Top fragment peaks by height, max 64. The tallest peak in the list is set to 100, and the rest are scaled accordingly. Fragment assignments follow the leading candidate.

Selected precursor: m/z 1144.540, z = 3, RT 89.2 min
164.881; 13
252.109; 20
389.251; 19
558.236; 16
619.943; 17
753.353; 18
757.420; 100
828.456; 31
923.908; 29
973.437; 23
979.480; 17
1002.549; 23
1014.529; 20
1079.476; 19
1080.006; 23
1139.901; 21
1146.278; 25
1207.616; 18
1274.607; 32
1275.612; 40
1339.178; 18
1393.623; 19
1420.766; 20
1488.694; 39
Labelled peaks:
- 389.251: y3
- 757.420: y7
- 828.456: y8
- 1014.529: y10
- 1274.607: y12
- 252.109: b2
- 1275.612: y12 M+1
Candidates, best first:
1) NHEEEMKEFSSQLAGQVNVEMDAAPGVDLTR (60%)
Measured neutral mass: 3430.598 Da

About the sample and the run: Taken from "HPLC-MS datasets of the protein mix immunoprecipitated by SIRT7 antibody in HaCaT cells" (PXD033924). The sample originates from Homo sapiens. Sample details: strain: HaCaT; material: keratinocyte cell lysate; medium: DMEM with 10% fetal bovine serum. The proteins underwent trypsin digestion. Spectra were recorded on Orbitrap Fusion using HCD fragmentation.